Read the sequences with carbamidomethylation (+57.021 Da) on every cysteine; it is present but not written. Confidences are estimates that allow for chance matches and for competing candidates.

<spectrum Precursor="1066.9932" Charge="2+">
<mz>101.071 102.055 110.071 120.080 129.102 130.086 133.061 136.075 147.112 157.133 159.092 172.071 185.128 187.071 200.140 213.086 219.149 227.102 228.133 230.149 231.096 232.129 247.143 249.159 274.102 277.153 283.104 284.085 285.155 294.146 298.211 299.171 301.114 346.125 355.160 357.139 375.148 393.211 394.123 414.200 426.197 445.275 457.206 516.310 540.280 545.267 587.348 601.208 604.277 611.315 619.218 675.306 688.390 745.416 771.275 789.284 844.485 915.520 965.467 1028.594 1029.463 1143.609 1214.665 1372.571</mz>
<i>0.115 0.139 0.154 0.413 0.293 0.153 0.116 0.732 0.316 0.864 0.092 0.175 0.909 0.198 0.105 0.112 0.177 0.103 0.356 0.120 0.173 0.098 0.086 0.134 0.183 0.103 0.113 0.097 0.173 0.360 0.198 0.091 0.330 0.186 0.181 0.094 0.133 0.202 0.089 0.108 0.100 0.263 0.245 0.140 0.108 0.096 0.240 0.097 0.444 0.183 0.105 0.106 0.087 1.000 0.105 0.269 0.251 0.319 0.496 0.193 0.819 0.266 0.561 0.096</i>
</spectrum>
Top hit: AILNGEYDDLPEQAFYM[Oxidation]K [fairly high]
Chemical formula: C96H141N21O32S; Calculated mass: 2131.9772 Da; Cleavages seen: 8 of 17; Observed mass: 2131.972 Da; Order not fixed by the main ion series: A1-I2, N4-L10, P11-Q13
What each peak is: 101.071 imm. Q, 102.055 imm. E, 120.080 imm. F, 129.102 y1-H2O, 130.086 y1-NH3, 136.075 imm. Y, 147.112 y1, 157.133 a2, 185.128 b2, 230.149 y2-CH4SO, 283.104 internal-NGE-H2O, 285.155 internal-LNG, 294.146 y2, 298.211 b3, 301.114 internal-NGE, 355.160 internal-PEQ, 393.211 y3-CH4SO, 394.123 internal-YDD, 426.197 internal-PEQA, 457.206 y3, 540.280 y4-CH4SO, 604.277 y4, 611.315 y5-CH4SO, 675.306 y5, 965.467 y8-CH4SO, 1029.463 y8

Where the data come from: The proteins underwent trypsin digestion. The mass spectrometer used for acquisition was Q Exactive. The peak lists were processed by MaxQuant, which moves fragments of known charge to their 1+ m/z.